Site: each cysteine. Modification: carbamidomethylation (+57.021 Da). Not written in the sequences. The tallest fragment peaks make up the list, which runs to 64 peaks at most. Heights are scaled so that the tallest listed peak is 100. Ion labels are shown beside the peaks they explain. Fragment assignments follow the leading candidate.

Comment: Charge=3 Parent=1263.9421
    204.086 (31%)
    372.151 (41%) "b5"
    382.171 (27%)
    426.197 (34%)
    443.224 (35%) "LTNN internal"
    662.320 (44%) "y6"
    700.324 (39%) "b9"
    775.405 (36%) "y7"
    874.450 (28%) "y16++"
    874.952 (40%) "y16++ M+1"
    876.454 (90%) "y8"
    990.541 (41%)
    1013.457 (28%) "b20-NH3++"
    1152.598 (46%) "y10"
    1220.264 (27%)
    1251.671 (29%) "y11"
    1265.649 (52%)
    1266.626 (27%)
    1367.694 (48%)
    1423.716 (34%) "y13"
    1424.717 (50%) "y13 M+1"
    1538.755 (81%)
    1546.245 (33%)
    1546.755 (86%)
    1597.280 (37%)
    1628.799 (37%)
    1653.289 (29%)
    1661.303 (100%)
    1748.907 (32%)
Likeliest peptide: GAGDAVGATPM[Oxidation]DRPEWTTVNPLNGDVYLTLTNNSAR [strong]
Mods: oxidation on M11
Formula: C161H253N47O57S
Calculated mass: 3788.8064 Da
Matched intensity: 43%
Residues whose order the peaks leave open: G1-A5, V6-T9, P10-N20, P21-N23, G24-D25, Y27-L28, T31-R36

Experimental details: Sample details: material: biological traces on historical clothing; extract: SDS-PAGE single band, trypsin digest. The peptides result from digestion with trypsin. MS instrument: Orbitrap Astral.